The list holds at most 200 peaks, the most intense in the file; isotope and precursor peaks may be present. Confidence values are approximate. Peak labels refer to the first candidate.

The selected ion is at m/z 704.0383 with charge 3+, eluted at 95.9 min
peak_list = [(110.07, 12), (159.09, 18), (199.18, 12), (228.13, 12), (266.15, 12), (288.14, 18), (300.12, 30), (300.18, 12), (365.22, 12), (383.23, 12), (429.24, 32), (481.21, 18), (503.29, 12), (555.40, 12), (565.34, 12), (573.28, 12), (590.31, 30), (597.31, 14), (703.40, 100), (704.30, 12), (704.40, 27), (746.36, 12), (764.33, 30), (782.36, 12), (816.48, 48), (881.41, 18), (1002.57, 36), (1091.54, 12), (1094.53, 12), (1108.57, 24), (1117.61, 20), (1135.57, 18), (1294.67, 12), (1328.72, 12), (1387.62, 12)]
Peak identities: 503.29 -> y4; 590.31 -> y5; 816.48 -> y7; 1002.57 -> y8; 782.36 -> b8; 1108.57 -> b11; 1294.67 -> b12; 573.28 -> y5-NH3; 481.21 -> b5-H2O; 1091.54 -> b11-NH3; 228.13 -> int LN; 300.12 -> int PSD; 383.23 -> int PVSV; 159.09 -> Imm-W
Plausible peptides:
1. QAPSDPVSVLNWLLSDLQK - fairly high, 90%
Modified residues: none; Chemical formula: C95H152N24O30; Calculated mass: 2109.1106 Da; Bond coverage: 5 of 18; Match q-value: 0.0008; Order not fixed by the main ion series: Q1-S8, V9-N11, D16-K19

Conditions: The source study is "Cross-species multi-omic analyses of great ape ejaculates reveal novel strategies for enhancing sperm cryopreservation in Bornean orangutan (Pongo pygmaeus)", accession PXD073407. The study covers Pan troglodytes and Pongo pygmaeus. Recorded for this sample: material: seminal plasma. Proteins were subjected to digestion with trypsin. The instrument in this experiment was Orbitrap Fusion.